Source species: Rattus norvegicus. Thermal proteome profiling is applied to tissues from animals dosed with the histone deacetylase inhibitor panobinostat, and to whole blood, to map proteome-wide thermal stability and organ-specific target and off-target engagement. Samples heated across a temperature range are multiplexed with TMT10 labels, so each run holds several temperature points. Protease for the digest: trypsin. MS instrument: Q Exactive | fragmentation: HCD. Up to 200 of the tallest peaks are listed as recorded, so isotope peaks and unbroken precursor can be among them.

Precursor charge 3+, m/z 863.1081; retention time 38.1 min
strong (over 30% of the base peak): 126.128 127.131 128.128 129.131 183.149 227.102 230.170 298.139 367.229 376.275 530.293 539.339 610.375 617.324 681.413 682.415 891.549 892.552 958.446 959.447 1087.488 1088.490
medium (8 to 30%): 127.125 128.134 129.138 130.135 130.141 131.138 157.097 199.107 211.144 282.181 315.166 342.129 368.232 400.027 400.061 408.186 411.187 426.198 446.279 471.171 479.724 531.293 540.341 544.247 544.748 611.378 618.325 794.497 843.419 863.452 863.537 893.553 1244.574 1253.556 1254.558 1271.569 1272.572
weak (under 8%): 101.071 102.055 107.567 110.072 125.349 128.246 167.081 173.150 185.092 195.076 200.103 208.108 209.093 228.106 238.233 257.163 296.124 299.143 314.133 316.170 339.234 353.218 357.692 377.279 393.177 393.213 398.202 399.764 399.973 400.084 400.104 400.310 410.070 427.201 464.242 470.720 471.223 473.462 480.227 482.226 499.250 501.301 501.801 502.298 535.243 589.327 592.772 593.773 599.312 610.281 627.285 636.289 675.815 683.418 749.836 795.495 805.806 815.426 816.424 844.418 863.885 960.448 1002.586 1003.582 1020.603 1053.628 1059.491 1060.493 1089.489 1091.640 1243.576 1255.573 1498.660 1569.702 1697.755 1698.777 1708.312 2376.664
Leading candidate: [+229.1629]-HYSPEDEPSPEAQPIAAYK[+229.1629] (confident, 99%)
Molecular formula: C111[13C]8H177N25[15N]2O37
Calculated mass: 2586.3008 Da
Error: +0.7 ppm
Bonds covered: 15 of 18
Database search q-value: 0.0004
Precursor neutral mass: 2586.302 Da
Order not fixed by the main ion series: P10-Q13
Annotation: immonium Q at 101.071 | immonium E at 102.055 | immonium H at 110.072 | reporter at 126.128 | reporter at 127.125 | reporter at 127.131 | reporter at 128.128 | reporter at 128.134 | reporter at 129.131 | reporter at 129.138 | reporter at 130.135 | reporter at 130.141 | reporter at 131.138 | internal-SP-CO at 157.097 | internal-SP-H2O at 167.081 | internal-PI-CO at 183.149 | internal-SP at 185.092 | internal-PE-CO at 199.107 | internal-AQ at 200.103 | internal-PE-H2O at 209.093 | internal-PI at 211.144 | internal-PE at 227.102 | internal-PE 13C at 228.106 | cleaved tag at 230.170 | internal-PIA at 282.181 | internal-SPE-H2O at 296.124 | internal-PEA at 298.139 | internal-PEA 13C at 299.143 | internal-SPE at 314.133 | a1 at 339.234 | internal-PED at 342.129 | internal-PIAA at 353.218 | b4++ at 357.692 | b1 at 367.229 | b1 13C at 368.232 | y1 at 376.275 | y1 13C at 377.279 | internal-EPSP at 411.187 | internal-PEAQ at 426.198 | internal-PEAQ 13C at 427.201 | y6++ at 446.279 | b6-H2O++ at 470.720 | internal-PEDE at 471.171 | b6-H2O++ 13C at 471.223 | b6++ at 479.724 | b6++ 13C at 480.227 | internal-PSPEA at 482.226 | a2 at 502.298 | b2 at 530.293 | b2 13C at 531.293 | b7-H2O++ at 535.243 | y2 at 539.339 | y2 13C at 540.341 | b7++ at 544.247 | b7++ 13C at 544.748 | a3 at 589.327 | b8++ at 592.772 | b3-H2O at 599.312 | internal-PSPEAQ at 610.281 | y3 at 610.375 | y3 13C at 611.378 | b3 at 617.324 | b3 13C at 618.325 | b9-H2O++ at 627.285 | b9++ at 636.289 | b10-H2O++ at 675.815 | y4 at 681.413 | y4 13C at 682.415 | y4 13C2 at 683.418 | y5 at 794.497 | y5 13C at 795.495 | a5 at 815.426 | a5 13C at 816.424 | b5 at 843.419 | b5 13C at 844.418 | y6 at 891.549 | y6 13C at 892.552 | y6 13C2 at 893.553 | b6 at 958.446 | b6 13C at 959.447 | b6 13C2 at 960.448 | y7-NH3 at 1002.586 | y7-NH3 13C at 1003.582 | a7 at 1059.491 | a7 13C at 1060.493 | b7 at 1087.488 | b7 13C at 1088.490 | b7 13C2 at 1089.489 | a9 at 1243.576 | b9-H2O at 1253.556 | b9-H2O 13C at 1254.558 | b9 at 1271.569